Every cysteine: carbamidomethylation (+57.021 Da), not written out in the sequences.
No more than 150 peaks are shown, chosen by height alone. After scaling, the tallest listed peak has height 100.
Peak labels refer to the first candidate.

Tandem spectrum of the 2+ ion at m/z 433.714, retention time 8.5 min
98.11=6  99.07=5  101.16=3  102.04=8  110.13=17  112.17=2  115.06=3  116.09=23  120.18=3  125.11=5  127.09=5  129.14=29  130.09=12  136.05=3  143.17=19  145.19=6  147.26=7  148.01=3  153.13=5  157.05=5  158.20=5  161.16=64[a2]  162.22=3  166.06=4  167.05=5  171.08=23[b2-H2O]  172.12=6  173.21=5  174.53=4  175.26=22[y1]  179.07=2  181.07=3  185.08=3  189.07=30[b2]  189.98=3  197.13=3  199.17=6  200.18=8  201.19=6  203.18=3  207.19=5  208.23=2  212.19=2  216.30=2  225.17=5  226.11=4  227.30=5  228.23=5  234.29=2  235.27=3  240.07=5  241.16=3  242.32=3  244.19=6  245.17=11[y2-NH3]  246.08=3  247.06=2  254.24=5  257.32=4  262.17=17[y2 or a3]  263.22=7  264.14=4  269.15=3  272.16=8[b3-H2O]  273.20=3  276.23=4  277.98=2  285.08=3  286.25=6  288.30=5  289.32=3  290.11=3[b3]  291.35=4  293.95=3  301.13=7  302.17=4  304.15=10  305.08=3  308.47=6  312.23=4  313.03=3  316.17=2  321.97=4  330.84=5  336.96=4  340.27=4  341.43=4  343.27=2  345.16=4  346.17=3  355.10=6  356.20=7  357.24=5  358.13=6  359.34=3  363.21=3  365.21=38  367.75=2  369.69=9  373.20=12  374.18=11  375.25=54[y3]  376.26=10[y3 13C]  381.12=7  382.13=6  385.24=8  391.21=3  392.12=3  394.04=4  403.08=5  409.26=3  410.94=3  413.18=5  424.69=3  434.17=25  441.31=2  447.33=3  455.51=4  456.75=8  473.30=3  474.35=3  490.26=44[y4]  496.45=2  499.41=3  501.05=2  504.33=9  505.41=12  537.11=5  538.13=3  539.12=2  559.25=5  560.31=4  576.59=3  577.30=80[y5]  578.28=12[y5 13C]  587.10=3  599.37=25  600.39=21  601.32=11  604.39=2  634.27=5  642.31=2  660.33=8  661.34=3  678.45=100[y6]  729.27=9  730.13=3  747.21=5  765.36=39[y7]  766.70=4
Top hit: TSTSDLSR 0.99
Mods: none
Calculated monoisotopic mass: 865.4141 Da
Share of listed intensity explained: 40%
Bonds covered: 6 of 7
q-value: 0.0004
Protein match: Rho GTPase-activating protein 21 (ARHGAP21, Q5T5U3)
Neutral mass: 865.413 Da
Residues whose order the peaks leave open: L6-S7

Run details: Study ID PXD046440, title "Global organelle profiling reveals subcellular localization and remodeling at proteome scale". Organisms in this study: Homo sapiens and Human coronavirus OC43. The study maps the subcellular location of human proteins by immuno-capture of organelles and subcellular structures from HEK293 cells carrying CRISPR-introduced endogenous tags, followed by mass spectrometry. It also profiles how protein localization changes after infection with coronavirus OC43. A centrifugation-based nuclear/organelle/cytosol fractionation complements the immunoprecipitations. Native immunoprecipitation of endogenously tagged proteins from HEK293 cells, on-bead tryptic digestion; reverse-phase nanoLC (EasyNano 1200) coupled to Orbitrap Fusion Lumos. Sample conditions: strain: HEK293; material: cells. Proteolytic enzyme: trypsin. Which instrument and fragmentation? Orbitrap Fusion Lumos and HCD. Fragments were measured at unit resolution, so match them within 0.5 m/z.